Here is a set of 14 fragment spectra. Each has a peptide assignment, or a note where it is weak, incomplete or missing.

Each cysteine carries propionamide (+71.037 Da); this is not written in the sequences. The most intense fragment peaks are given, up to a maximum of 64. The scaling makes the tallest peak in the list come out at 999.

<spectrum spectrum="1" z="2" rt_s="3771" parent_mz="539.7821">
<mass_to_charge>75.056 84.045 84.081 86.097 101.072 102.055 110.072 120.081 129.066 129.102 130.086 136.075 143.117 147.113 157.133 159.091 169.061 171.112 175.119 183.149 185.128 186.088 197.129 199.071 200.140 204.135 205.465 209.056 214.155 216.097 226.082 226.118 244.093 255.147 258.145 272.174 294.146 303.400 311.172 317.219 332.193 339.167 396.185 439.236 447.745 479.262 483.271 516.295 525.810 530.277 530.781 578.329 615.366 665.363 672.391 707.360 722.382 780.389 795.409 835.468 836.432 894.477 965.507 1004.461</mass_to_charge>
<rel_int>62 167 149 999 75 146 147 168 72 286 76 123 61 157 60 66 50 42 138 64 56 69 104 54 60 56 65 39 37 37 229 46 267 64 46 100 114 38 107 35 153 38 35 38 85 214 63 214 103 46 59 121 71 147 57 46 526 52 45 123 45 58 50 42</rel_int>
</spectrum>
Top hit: ENIGSVFGQK
Conf.: 0.99
Protein match: Mismatch repair endonuclease PMS2 (PMS2, P54278)
Explained peaks: E-H2O immonium = 84.045 | K-NH3 immonium = 84.081 | L/I immonium = 86.097 | Q immonium = 101.072 | a1 = 102.055 | F immonium = 120.081 | y1-H2O = 129.102 | y1-NH3 = 130.086 | IG-CO internal = 143.117 | y1 = 147.113 | IG internal = 171.112 | GQ internal = 186.088 | a2 = 216.097 | b2-H2O = 226.082 | b2 = 244.093 | y2-NH3 = 258.145 | y3 = 332.193 | b3-H2O = 339.167 | b4-H2O = 396.185 | y4 = 479.262 | parent-H2O(2+) = 530.781 | y5 = 578.329 | y6 = 665.363 | y7 = 722.382 | y8 = 835.468

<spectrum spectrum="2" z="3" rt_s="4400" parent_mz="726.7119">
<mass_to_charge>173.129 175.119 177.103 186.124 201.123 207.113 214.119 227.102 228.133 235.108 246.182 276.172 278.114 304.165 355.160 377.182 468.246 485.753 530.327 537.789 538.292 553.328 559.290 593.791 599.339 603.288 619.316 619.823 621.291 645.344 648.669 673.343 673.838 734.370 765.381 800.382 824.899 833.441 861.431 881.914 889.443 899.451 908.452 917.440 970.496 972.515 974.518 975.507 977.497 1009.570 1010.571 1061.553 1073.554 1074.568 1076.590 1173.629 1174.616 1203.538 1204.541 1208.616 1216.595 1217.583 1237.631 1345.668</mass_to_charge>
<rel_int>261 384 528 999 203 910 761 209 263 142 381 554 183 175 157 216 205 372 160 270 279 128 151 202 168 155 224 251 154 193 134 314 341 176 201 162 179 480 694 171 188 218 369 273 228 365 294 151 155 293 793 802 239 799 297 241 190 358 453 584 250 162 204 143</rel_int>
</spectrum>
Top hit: SFKEEIVHFSISEDNAVVK
Conf.: 0.99
Protein match: Small subunit processome component 20 homolog (UTP20, O75691)
Explained peaks: y3(2+) = 173.129 | SI internal = 201.123 | a2 = 207.113 | b2 = 235.108 | y2 = 246.182 | FK internal = 276.172 | b8(2+) = 485.753 | y5 = 530.327 | b9(2+) = 559.290 | b10-H2O(2+) = 593.791 | b5-H2O = 603.288 | b5 = 621.291 | y6 = 645.344 | y12(2+) = 673.343 | b6 = 734.370 | b14(2+) = 824.899 | b7 = 833.441 | y8 = 861.431 | b15(2+) = 881.914 | y16-H2O(2+) = 899.451 | y16(2+) = 908.452 | b16(2+) = 917.440 | b8 = 970.496 | y17(2+) = 972.515 | y9 = 974.518 | y10 = 1061.553 | y11 = 1208.616 | y12 = 1345.668

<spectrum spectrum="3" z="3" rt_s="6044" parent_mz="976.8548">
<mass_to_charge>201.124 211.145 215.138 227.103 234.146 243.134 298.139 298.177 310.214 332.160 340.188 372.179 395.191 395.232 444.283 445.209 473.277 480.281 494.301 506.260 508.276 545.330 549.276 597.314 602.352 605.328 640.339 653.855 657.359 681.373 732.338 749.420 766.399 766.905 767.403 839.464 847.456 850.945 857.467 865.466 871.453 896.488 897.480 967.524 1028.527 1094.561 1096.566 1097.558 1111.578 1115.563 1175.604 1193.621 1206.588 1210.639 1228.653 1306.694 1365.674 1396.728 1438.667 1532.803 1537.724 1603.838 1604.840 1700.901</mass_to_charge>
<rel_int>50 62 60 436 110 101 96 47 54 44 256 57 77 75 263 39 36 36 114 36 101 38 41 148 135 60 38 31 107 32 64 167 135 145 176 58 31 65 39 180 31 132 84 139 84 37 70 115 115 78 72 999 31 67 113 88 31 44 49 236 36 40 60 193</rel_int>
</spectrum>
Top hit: IEEPSPIVYSLPAPELPEAFFGTPISK
Conf.: 0.99
Protein match: Protein ELYS (AHCTF1, Q8WYP5)
Explained peaks: SL internal = 201.124 | PI internal = 211.145 | a2 = 215.138 | EP internal = 227.103 | y2 = 234.146 | b2 = 243.134 | APE internal = 298.139 | SPI internal = 298.177 | PIV internal = 310.214 | PEL internal = 340.188 | b3 = 372.179 | PAPE internal = 395.191 | PSPI internal = 395.232 | y4 = 444.283 | PEAF internal = 445.209 | PIVY internal = 473.277 | PSPIV internal = 494.301 | PAPEL internal = 508.276 | y5 = 545.330 | y11(2+) = 597.314 | y6 = 602.352 | PAPELP internal = 605.328 | y12(2+) = 653.855 | PSPIVY internal = 657.359 | y7 = 749.420 | b7 = 766.399 | y14(2+) = 766.905 | y14(2+) iso1 = 767.403 | b8-H2O = 847.456 | y16(2+) = 850.945 | b8 = 865.466 | y8 = 896.488 | y9 = 967.524 | b9 = 1028.527 | y10 = 1096.566 | b10-H2O = 1097.558 | b10 = 1115.563 | y11-H2O = 1175.604 | y11 = 1193.621 | b11-H2O = 1210.639 | b11 = 1228.653 | y12 = 1306.694 | b13 = 1396.728 | y14 = 1532.803 | y15 = 1603.838 | y15 iso1 = 1604.840 | y16 = 1700.901

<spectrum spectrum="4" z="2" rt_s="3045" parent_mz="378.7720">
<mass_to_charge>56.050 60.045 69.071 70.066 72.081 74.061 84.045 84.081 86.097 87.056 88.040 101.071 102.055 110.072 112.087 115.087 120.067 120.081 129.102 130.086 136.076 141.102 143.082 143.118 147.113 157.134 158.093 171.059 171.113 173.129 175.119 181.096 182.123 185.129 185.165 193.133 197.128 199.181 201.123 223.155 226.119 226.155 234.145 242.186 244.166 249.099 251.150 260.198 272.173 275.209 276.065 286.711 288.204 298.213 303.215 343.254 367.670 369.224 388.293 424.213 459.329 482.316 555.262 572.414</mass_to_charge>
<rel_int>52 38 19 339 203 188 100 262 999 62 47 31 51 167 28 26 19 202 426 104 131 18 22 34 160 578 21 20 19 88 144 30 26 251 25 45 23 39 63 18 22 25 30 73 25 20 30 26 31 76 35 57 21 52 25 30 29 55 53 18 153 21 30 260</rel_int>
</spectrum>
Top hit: ALIALKK
Conf.: 0.70
Other possibilities: ALLALKK (0.25)
The I/L forms fit the peaks equally well.
Explained peaks under the best match: K-NH3 immonium = 84.081 | L/I immonium = 86.097 | y1-H2O = 129.102 | y1-NH3 = 130.086 | y1 = 147.113 | a2 = 157.134 | b2 = 185.129 | LK internal = 242.186 | y2 = 275.209 | y5(2+) = 286.711 | b3 = 298.213 | y6(2+) = 343.254 | y3 = 388.293 | y4 = 459.329 | y5 = 572.414

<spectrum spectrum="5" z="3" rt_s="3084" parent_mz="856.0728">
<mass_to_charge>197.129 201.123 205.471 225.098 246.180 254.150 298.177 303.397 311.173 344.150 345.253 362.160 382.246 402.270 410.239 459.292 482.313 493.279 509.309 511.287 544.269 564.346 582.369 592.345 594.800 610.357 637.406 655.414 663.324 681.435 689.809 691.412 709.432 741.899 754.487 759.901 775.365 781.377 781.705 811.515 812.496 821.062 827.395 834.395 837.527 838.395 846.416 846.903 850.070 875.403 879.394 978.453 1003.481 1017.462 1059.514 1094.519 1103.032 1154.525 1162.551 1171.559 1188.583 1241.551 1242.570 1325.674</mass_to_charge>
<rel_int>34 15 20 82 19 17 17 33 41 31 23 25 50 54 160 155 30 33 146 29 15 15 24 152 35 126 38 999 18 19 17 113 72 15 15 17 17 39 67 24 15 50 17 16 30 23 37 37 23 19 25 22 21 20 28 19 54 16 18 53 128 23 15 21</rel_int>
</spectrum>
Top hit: SHHSISSQTFEHPLVNETEGSSR
Conf.: 0.90
Protein match: E3 ubiquitin-protein ligase RLIM (RLIM, Q9NVW2)
Explained peaks: b2 = 225.098 | b3-H2O = 344.150 | b3 = 362.160 | b5-H2O = 544.269 | y11(2+) = 594.800 | y12(2+) = 663.324 | b12(2+) = 689.809 | y21(3+) = 781.377 | y21(3+) iso1 = 781.705 | parent-H2O(3+) = 850.070 | y8 = 879.394 | y9 = 978.453 | y19(2+) = 1059.514 | b10-H2O = 1094.519 | y20(2+) = 1103.032 | y21-H2O(2+) = 1162.551 | y21(2+) = 1171.559 | y11 = 1188.583 | b11 = 1241.551

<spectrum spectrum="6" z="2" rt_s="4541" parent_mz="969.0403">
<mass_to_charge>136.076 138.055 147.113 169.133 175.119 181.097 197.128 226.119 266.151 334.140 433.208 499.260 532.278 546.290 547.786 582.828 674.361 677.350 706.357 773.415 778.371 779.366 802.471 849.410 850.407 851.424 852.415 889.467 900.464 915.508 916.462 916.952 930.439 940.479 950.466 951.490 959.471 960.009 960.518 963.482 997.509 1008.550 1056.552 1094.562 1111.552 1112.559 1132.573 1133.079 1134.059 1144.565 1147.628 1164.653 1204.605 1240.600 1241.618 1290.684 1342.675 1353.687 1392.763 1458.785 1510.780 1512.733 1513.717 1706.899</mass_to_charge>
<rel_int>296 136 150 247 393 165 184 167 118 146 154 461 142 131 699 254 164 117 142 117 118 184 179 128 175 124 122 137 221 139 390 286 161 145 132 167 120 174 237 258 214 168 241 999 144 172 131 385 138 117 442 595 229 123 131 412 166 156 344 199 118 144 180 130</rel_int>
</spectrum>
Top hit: FGEVVLQPPELTARPQR
Conf.: 0.90
Protein match: Coiled-coil domain-containing protein 137 (CCDC137, Q6PK04)
Explained peaks: y1 = 175.119 | b3 = 334.140 | b4 = 433.208 | b5 = 532.278 | y10(2+) = 582.828 | b7 = 773.415 | y14(2+) = 802.471 | parent-NH3(2+) = 960.518 | y10-NH3 = 1147.628 | y10 = 1164.653

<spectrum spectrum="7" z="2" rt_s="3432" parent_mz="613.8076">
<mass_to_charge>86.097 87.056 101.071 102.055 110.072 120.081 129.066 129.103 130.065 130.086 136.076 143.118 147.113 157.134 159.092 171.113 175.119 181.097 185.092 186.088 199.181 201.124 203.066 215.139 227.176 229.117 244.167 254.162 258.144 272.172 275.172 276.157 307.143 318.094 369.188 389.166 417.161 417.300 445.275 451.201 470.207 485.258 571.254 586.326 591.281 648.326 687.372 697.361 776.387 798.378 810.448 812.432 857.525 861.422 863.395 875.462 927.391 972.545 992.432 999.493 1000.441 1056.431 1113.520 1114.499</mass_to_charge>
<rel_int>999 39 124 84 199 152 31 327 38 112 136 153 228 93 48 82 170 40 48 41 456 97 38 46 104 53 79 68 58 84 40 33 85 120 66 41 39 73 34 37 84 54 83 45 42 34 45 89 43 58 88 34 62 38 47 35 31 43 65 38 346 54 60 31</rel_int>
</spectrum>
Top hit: SDDVLHDLGQK
Conf.: 0.99
Protein match: Protein TALPID3 (KIAA0586, Q9BVV6)
Explained peaks: L/I immonium = 86.097 | Q immonium = 101.071 | H immonium = 110.072 | y1-H2O = 129.103 | y1-NH3 = 130.086 | y1 = 147.113 | b2 = 203.066 | y2-NH3 = 258.144 | y2 = 275.172 | b3 = 318.094 | a4 = 389.166 | b4 = 417.161 | y4 = 445.275 | y6 = 697.361 | y7 = 810.448

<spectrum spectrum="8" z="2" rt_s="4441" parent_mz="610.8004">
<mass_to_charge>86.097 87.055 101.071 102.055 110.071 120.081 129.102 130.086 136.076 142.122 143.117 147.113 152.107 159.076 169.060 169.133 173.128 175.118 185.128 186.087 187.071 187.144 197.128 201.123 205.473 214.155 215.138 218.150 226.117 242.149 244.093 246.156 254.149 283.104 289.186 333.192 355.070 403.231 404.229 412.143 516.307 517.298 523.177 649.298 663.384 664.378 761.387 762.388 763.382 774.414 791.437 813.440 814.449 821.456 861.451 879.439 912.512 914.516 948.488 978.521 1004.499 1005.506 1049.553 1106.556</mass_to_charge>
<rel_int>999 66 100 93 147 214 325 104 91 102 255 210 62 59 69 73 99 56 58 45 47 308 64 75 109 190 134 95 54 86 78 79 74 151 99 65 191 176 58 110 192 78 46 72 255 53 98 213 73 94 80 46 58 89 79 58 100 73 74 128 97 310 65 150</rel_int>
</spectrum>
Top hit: IQSMIEDAWK
Conf.: 0.98
Protein match: Zinc finger-containing ubiquitin peptidase 1 (ZUP1, Q96AP4)
Explained peaks: L/I immonium = 86.097 | Q immonium = 101.071 | E immonium = 102.055 | y1-H2O = 129.102 | y1-NH3 = 130.086 | y1 = 147.113 | a2 = 214.155 | b2 = 242.149 | y2 = 333.192 | y3 = 404.229 | y6 = 761.387

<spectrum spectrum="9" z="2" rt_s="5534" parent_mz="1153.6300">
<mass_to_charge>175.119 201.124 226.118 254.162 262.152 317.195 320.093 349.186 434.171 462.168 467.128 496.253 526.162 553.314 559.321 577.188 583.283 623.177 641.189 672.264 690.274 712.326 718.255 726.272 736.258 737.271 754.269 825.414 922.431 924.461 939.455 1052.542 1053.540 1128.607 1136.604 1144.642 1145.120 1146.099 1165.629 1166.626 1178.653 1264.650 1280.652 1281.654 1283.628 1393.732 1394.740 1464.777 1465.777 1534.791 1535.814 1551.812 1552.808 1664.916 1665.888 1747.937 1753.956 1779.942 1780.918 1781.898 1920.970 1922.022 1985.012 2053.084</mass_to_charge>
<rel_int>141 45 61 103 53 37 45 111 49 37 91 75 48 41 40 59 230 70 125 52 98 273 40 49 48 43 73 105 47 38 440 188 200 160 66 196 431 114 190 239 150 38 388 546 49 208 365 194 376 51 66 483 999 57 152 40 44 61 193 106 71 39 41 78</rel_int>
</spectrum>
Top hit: RPGLEGLLAGVDNNLVELEAAR
Conf.: 0.90
Protein match: E3 ubiquitin-protein ligase TRIM56 (TRIM56, Q9BRZ2)
Explained peaks: y1 = 175.119 | b2 = 254.162 | y3 = 317.195 | b5 = 553.314 | y5 = 559.321 | y10 = 1128.607 | parent-H2O(2+) = 1144.642 | parent-NH3(2+) = 1145.120 | b12 = 1178.653 | b17 = 1747.937 | y17 = 1753.956 | y20 = 2053.084

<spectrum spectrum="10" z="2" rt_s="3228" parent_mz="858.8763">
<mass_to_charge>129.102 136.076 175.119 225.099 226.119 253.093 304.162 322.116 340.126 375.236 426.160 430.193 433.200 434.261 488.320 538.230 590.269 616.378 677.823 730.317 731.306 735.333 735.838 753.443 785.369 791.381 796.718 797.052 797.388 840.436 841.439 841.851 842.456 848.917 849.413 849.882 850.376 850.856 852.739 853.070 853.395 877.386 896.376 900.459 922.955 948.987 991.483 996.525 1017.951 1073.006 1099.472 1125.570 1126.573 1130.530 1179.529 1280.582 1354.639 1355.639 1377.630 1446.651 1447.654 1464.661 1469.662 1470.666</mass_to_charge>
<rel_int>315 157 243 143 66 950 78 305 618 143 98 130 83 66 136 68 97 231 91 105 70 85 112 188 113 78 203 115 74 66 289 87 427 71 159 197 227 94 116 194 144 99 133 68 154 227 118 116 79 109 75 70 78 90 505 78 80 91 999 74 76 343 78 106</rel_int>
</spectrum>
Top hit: DHSPTPSVFNSDEER
Conf.: 0.99
Protein match: Pre-mRNA 3'-end-processing factor FIP1 (FIP1L1, Q6UN15)
Explained peaks: y1 = 175.119 | a2 = 225.099 | b2 = 253.093 | y2 = 304.162 | b3-H2O = 322.116 | b3 = 340.126 | y3 = 433.200 | b5 = 538.230 | y10(2+) = 590.269 | y7 = 896.376 | y10 = 1179.529 | y11 = 1280.582 | y12 = 1377.630 | y13-H2O = 1446.651 | y13-H2O iso1 = 1447.654 | y13 = 1464.661

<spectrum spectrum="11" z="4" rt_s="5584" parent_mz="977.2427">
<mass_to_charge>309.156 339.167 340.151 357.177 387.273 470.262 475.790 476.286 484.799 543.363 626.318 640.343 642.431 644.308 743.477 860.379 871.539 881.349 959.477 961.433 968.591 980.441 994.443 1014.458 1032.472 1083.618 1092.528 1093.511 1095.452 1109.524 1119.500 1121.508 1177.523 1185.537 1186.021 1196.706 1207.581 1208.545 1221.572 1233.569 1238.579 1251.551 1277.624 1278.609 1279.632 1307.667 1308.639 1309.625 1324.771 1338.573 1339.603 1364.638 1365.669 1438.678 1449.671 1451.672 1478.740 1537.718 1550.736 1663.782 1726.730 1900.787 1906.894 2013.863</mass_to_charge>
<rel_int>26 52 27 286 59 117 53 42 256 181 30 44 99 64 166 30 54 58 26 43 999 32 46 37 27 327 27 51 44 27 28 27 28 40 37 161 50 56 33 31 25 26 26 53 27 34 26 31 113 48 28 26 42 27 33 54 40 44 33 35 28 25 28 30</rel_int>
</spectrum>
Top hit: DLQLCSETASGVDVGGQHEWGELVQLDPQTVGVIVR
Conf.: 0.90
Protein match: Transcription elongation factor SPT5 (SUPT5H, O00267)
Explained peaks: b3-H2O = 339.167 | b3-NH3 = 340.151 | b3 = 357.177 | y3 = 387.273 | b4 = 470.262 | y9-H2O(2+) = 475.790 | y9-NH3(2+) = 476.286 | y9(2+) = 484.799 | y5 = 543.363 | y6 = 642.431 | b5 = 644.308 | y7 = 743.477 | b7 = 860.379 | y8 = 871.539 | b8 = 961.433 | y9 = 968.591 | b9-H2O = 1014.458 | b9 = 1032.472 | y10 = 1083.618 | b10 = 1119.500 | y11 = 1196.706 | y24-NH3(2+) = 1307.667 | y12 = 1324.771

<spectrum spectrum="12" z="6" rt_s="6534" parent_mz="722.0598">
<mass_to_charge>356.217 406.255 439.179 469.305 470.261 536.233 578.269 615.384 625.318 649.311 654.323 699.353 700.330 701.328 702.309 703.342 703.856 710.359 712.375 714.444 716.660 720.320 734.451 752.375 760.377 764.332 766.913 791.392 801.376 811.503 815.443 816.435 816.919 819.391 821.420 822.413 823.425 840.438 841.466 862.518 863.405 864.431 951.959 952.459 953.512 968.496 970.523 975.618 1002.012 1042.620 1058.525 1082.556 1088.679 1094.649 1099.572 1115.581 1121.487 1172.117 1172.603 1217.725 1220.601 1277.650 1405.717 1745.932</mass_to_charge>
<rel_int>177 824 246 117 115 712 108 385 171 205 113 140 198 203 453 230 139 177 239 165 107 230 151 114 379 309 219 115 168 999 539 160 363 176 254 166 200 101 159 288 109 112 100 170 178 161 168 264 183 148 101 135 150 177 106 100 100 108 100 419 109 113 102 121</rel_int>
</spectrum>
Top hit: VNLSQDLEHQLQNIIQELNLEILPPPEDPSVPVALNIGK
Conf.: 0.90
Protein match: ATP-dependent RNA helicase A (DHX9, Q08211)
Explained peaks: LEI internal = 356.217 | y8(2+) = 406.255 | PPED internal = 439.179 | LEIL internal = 469.305 | ELNL internal = 470.261 | PPPED internal = 536.233 | y6 = 615.384 | y7 = 714.444 | b13(2+) = 760.377 | y15(2+) = 766.913 | y8 = 811.503 | y16(2+) = 815.443 | b14(2+) = 816.919 | b17(2+) = 1002.012 | y11 = 1094.649 | b19(2+) = 1115.581 | b20(2+) = 1172.117 | b11 = 1277.650 | b12 = 1405.717 | b15 = 1745.932

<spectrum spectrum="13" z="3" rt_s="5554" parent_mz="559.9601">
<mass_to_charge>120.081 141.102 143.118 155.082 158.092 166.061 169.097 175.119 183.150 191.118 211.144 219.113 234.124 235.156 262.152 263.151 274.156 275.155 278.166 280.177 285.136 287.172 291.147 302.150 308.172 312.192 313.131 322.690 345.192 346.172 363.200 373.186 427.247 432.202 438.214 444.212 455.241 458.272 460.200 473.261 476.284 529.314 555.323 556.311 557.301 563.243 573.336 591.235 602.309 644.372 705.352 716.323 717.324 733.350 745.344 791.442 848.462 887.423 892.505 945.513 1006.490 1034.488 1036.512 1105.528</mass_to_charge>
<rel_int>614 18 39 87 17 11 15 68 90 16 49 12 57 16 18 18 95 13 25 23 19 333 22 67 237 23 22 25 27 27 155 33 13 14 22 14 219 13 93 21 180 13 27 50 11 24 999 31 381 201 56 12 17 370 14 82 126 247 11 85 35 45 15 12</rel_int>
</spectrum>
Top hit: ELSSMKICAAPITSR
Conf.: 0.70
Explained peaks: y1-NH3 = 158.092 | y1 = 175.119 | y2 = 262.152 | y5-H2O(2+) = 278.166 | y5(2+) = 287.172 | PIT internal = 312.192 | y6(2+) = 322.690 | y3-H2O = 345.192 | y3-NH3 = 346.172 | y3 = 363.200 | y4-H2O = 458.272 | y4 = 476.284 | y5-H2O = 555.323 | y5-NH3 = 556.311 | y5 = 573.336 | y6 = 644.372 | b10 = 1105.528

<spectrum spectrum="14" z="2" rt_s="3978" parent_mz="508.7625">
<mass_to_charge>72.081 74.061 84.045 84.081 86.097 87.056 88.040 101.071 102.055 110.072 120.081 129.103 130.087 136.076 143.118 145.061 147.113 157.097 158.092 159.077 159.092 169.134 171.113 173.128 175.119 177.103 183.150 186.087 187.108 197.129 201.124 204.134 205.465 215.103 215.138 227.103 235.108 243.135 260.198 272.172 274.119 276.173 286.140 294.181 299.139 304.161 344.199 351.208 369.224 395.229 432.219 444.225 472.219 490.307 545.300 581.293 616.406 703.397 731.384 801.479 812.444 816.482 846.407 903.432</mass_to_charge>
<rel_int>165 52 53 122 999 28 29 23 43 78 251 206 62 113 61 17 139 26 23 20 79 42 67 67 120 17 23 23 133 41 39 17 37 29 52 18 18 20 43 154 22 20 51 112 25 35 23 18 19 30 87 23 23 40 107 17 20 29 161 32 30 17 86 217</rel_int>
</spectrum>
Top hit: IGDWLQER
Conf.: 0.99
Protein match: Dual specificity protein kinase CLK3 (CLK3, P49761)
Explained peaks: E-H2O immonium = 84.045 | L/I immonium = 86.097 | D immonium = 88.040 | Q immonium = 101.071 | E immonium = 102.055 | a2 = 143.118 | y1-NH3 = 158.092 | W immonium = 159.092 | b2 = 171.113 | y1 = 175.119 | b3 = 286.140 | y2 = 304.161 | y3 = 432.219 | a4 = 444.225 | b4 = 472.219 | y4 = 545.300 | y5 = 731.384 | y6 = 846.407 | y7 = 903.432

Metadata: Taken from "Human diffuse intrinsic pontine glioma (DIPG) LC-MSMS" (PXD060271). Sample: Homo sapiens. Proteolytic enzyme: trypsin. Precursors were fragmented using HCD; instrument: Q Exactive HF.